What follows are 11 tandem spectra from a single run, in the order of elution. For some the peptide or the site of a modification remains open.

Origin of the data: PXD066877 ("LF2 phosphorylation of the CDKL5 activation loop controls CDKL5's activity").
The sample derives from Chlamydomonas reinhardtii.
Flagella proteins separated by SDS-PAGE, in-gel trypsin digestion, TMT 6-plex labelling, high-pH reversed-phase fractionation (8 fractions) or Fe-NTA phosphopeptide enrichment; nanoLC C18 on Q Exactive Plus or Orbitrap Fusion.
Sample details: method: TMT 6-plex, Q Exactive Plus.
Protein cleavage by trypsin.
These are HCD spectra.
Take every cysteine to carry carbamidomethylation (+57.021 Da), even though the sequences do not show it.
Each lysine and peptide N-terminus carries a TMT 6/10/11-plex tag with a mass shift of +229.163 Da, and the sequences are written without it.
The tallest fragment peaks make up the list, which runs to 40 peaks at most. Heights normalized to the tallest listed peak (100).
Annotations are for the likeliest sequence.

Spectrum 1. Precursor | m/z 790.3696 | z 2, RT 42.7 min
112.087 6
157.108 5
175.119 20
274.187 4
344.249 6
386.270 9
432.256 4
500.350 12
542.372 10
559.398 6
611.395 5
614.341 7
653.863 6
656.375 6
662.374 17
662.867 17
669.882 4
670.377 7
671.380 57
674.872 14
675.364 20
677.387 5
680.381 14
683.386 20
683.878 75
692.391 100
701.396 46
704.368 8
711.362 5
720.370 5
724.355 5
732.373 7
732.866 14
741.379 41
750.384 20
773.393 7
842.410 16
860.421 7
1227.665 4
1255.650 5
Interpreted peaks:
* 112.087 = immonium R-NH3
* 157.108 = y1-H2O
* 175.119 = y1
* 274.187 = y2
* 386.270 = b1
* 432.256 = y4
* 542.372 = b2
* 611.395 = b3-H3PO4
* 704.368 = y7
* 741.379 = precursor-H3PO4 2+
* 773.393 = y8-H3PO4
ID: RRS[Phospho]S[Phospho]GTNASVR [probable]
Calculated mass: 1578.7232 Da
Cleavages seen: 6 of 10
Measured neutral mass: 1578.725 Da

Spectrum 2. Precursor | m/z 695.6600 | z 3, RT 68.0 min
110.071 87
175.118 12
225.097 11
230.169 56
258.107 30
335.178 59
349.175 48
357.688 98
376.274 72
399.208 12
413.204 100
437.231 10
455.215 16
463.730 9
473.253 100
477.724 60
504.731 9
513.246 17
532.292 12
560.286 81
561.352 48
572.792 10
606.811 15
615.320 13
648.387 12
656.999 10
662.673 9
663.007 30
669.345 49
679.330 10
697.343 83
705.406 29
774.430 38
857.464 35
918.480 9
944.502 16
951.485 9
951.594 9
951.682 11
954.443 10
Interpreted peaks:
* 110.071 = immonium H
* 225.097 = internal SH
* 230.169 = cleaved tag
* 258.107 = internal QE
* 349.175 = b4 2+
* 376.274 = y1
* 413.204 = b5 2+
* 473.253 = b2
* 477.724 = b6 2+
* 504.731 = b7-NH3 2+
* 513.246 = b7 2+
* 532.292 = a3
* 560.286 = b3
* 561.352 = y3
* 648.387 = y4
* 669.345 = a4
* 679.330 = b4-H2O
* 697.343 = b4
* 705.406 = y5
* 774.430 = y6-H3PO4
* 954.443 = b6
ID: QDSHQEASTS[Phospho]GSGQK [likely]; QDSHQEAS[Phospho]TSGSGQK [unlikely]; QDSHQEAST[Phospho]SGSGQK [unlikely]
Too few site-determining ions to place the modification firmly.
Measured neutral mass: 2083.958 Da

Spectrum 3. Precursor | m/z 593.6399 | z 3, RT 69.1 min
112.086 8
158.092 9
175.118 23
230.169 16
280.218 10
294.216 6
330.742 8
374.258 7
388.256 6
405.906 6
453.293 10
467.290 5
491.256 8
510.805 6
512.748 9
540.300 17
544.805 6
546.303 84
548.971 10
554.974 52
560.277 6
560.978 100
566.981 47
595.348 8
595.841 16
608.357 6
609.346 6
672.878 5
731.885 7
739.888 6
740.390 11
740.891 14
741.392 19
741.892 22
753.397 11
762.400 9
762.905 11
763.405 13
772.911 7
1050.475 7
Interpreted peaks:
* 112.086 = immonium R-NH3
* 158.092 = y1-NH3
* 175.118 = y1
* 230.169 = cleaved tag
* 294.216 = b1 2+
* 388.256 = b3 2+
* 467.290 = b5 2+
* 491.256 = y5
* 510.805 = b6 2+
* 560.277 = y6-H3PO4
* 560.978 = precursor-H3PO4 3+
* 595.841 = b8-H3PO4 2+
ID: KTSGTSTS[Phospho]ATGSR [probable]; KTSGTST[Phospho]SATGSR [unlikely]
Too few site-determining ions to place the modification firmly.
Calculated mass: 1777.8977 Da
Cleavages seen: 6 of 12
Measured neutral mass: 1777.898 Da

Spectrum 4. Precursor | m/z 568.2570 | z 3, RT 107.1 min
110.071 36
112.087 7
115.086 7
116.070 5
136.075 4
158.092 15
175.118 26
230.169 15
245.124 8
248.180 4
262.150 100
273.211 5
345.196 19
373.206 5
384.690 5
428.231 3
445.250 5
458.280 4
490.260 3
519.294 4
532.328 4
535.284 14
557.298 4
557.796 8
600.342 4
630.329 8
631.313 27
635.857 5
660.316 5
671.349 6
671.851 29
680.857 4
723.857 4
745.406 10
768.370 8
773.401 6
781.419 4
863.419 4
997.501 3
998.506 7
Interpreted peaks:
* 110.071 = immonium H
* 112.087 = immonium R-NH3
* 136.075 = immonium Y
* 158.092 = y1-NH3
* 175.118 = y1
* 230.169 = cleaved tag
* 345.196 = b1
* 384.690 = y7 2+
* 428.231 = b2-CH4SO
* 445.250 = y4
* 631.313 = y6
* 768.370 = y7
ID: DM[Oxidation]Y[Phospho]SIHGEQAAR [likely]; DM[Oxidation]YS[Phospho]IHGEQAAR [unlikely]
Too few site-determining ions to place the modification firmly.
Measured neutral mass: 1701.749 Da

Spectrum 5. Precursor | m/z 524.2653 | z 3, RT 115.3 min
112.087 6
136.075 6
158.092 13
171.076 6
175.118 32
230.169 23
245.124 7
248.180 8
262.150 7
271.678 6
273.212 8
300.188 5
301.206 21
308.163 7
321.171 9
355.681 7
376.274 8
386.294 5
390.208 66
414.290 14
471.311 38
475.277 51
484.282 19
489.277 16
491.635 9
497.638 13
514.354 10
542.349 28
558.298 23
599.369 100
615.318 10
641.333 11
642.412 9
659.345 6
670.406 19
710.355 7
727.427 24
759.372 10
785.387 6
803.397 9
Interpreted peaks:
* 112.087 = immonium R-NH3
* 158.092 = y1-NH3
* 175.118 = y1
* 230.169 = cleaved tag
* 245.124 = y2-NH3
* 262.150 = y2
* 273.212 = a1
* 301.206 = b1
* 386.294 = a2
* 390.208 = y4
* 414.290 = b2
* 471.311 = b3
* 489.277 = y5
* 514.354 = a4
* 542.349 = b4
* 558.298 = y6-H3PO4
* 599.369 = b5
* 642.412 = a6
* 659.345 = y7-H3PO4
* 670.406 = b6
* 727.427 = b7
* 803.397 = y9-H3PO4
ID: AIGAGAGSTS[Phospho]VGASR [probable]
Calculated mass: 1569.7715 Da
Cleavages seen: 11 of 14
Measured neutral mass: 1569.774 Da

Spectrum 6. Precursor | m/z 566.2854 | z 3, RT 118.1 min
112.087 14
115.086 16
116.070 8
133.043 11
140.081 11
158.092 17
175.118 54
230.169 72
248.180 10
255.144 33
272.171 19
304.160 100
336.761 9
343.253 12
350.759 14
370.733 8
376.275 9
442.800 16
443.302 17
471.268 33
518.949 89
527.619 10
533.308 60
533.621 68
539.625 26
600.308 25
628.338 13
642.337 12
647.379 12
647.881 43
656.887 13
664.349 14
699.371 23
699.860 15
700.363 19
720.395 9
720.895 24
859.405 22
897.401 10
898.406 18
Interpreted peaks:
* 112.087 = immonium R-NH3
* 133.043 = immonium C(cam)
* 158.092 = y1-NH3
* 175.118 = y1
* 230.169 = cleaved tag
* 255.144 = y2-NH3
* 272.171 = y2
* 370.733 = b5-H3PO4 2+
* 471.268 = y4
* 533.621 = precursor-H3PO4 3+
* 600.308 = y5
* 664.349 = b10-H3PO4 2+
* 699.371 = y6
* 859.405 = y7
ID: AT[Phospho]SLRCVEAQPR [possible]; ATS[Phospho]LRCVEAQPR [possible]
Too few site-determining ions to place the modification firmly.
Measured neutral mass: 1695.834 Da

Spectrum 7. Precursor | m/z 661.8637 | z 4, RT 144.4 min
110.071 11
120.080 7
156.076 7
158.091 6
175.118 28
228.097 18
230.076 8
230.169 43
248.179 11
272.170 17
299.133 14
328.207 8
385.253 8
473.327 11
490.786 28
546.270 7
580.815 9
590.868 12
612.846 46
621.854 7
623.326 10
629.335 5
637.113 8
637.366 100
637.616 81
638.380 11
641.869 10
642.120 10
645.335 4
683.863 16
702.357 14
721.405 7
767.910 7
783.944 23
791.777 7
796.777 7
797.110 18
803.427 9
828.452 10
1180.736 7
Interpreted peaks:
* 158.091 = y1-NH3
* 175.118 = y1
* 230.076 = internal DGG
* 230.169 = cleaved tag
* 328.207 = b4-H3PO4 2+
* 385.253 = y3
* 490.786 = b7-H3PO4 2+
* 590.868 = y9 2+
* 637.366 = precursor-H3PO4 4+
* 637.616 = precursor-H3PO4 4+ isotope
* 683.863 = b13-H3PO4 2+
* 767.910 = b15-H3PO4 2+
* 783.944 = y15 2+
* 803.427 = b16-H3PO4 2+
* 1180.736 = y9
ID: T[Phospho]VSRPLDGGGAGSPAAAQKPLR [likely]; TVS[Phospho]RPLDGGGAGSPAAAQKPLR [unlikely]
Too few site-determining ions to place the modification firmly.
Measured neutral mass: 2643.426 Da

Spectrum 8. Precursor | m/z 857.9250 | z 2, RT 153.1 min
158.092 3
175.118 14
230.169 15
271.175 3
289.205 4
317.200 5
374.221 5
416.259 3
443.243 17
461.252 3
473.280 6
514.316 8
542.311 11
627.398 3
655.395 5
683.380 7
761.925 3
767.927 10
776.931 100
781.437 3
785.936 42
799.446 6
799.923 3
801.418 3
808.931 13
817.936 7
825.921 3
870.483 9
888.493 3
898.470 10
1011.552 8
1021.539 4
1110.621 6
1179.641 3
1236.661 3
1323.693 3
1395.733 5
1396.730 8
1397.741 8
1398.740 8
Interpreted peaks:
* 158.092 = y1-NH3
* 175.118 = y1
* 230.169 = cleaved tag
* 271.175 = y2-NH3
* 289.205 = a1
* 317.200 = b1
* 374.221 = b2
* 416.259 = y4
* 443.243 = b3-H3PO4
* 542.311 = b4-H3PO4
* 655.395 = b5-H3PO4
* 683.380 = y7-CH4SO
* 799.446 = b7-H3PO4
* 808.931 = precursor-H3PO4 2+
* 825.921 = precursor-CH4SO 2+
* 870.483 = b8-H3PO4
* 898.470 = y10-CH4SO
* 1011.552 = y11-CH4SO
* 1110.621 = y12-CH4SO
ID: SGS[Phospho]VLGSAPSM[Oxidation]GALR [possible]; SGSVLGSAPS[Phospho]M[Oxidation]GALR [unlikely]; SGSVLGS[Phospho]APSM[Oxidation]GALR [unlikely]
Too few site-determining ions to place the modification firmly.
Measured neutral mass: 1713.835 Da

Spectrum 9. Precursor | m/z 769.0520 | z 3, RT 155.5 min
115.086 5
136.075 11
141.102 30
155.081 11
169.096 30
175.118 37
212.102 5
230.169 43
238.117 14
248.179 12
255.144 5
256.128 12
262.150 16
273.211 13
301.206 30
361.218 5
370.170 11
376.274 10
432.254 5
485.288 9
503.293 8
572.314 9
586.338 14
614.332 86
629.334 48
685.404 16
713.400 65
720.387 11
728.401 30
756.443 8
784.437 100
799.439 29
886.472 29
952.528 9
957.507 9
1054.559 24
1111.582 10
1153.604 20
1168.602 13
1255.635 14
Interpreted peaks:
* 141.102 = internal AP-CO
* 155.081 = internal GP
* 169.096 = internal AP
* 175.118 = y1
* 212.102 = internal GGP
* 230.169 = cleaved tag
* 238.117 = internal PAS-H2O
* 256.128 = internal PAS
* 262.150 = y2
* 273.211 = a1
* 301.206 = b1
* 361.218 = y3
* 370.170 = internal PASGG
* 432.254 = y4
* 485.288 = b3
* 503.293 = y5
* 572.314 = y6-H3PO4
* 586.338 = a4
* 614.332 = b4
* 629.334 = y7-H3PO4
* 685.404 = a5
* 713.400 = b5
* 728.401 = y8-H3PO4
* 756.443 = a6
* 784.437 = b6
* 799.439 = y9-H3PO4
* 886.472 = y10-H3PO4
* 952.528 = b8
* 957.507 = y11-H3PO4
* 1054.559 = y12-H3PO4
* 1111.582 = y13-H3PO4
* 1153.604 = b11
* 1168.602 = y14-H3PO4
* 1255.635 = y15-H3PO4
ID: APSEVAPASGGPASAVGS[Phospho]AAVSR [confident]
Calculated mass: 2304.1314 Da
Cleavages seen: 12 of 22
Measured neutral mass: 2304.134 Da

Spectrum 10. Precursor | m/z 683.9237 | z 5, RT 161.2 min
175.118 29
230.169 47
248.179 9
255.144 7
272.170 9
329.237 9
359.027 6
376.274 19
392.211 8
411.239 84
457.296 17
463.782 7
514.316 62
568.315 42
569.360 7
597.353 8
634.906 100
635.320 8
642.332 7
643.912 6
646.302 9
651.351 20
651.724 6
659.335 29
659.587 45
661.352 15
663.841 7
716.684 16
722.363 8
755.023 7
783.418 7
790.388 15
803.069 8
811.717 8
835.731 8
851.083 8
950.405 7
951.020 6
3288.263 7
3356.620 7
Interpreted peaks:
* 175.118 = y1
* 230.169 = cleaved tag
* 255.144 = y2-NH3
* 272.170 = y2
* 329.237 = b1
* 411.239 = y7 2+
* 457.296 = b2
* 514.316 = b3
* 568.315 = y5
* 597.353 = b4-CH4SO
* 661.352 = b4
* 783.418 = b6-CH4SO
ID: VQGM[Oxidation]ADELNTM[Oxidation]RDEFWSRS[Phospho]PRPAQPR [likely]; VQGM[Oxidation]ADELNTM[Oxidation]RDEFWS[Phospho]RSPRPAQPR [unlikely]; VQGM[Oxidation]ADELNT[Phospho]M[Oxidation]RDEFWSRSPRPAQPR [unlikely]
Too few site-determining ions to place the modification firmly.
Measured neutral mass: 3414.582 Da

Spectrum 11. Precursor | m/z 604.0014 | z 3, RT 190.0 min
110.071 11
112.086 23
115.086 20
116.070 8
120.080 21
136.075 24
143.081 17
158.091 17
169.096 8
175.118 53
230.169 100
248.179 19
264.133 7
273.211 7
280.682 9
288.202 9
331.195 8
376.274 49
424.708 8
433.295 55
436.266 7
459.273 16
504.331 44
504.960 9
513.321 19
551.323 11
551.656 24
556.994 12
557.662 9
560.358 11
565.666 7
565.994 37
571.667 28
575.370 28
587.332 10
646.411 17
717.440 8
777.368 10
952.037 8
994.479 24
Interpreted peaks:
* 230.169 = cleaved tag
* 376.274 = y1
* 433.295 = y2
* 504.331 = y3
* 513.321 = b3-H3PO4
* 575.370 = y4
* 646.411 = y5
* 717.440 = y6
* 777.368 = b5-H2O
* 994.479 = b8
ID: LTS[Phospho]PSAAGVAAAAGK [probable]; LT[Phospho]SPSAAGVAAAAGK [unlikely]
Too few site-determining ions to place the modification firmly.
Calculated mass: 1808.9803 Da
Cleavages seen: 7 of 14
Measured neutral mass: 1808.982 Da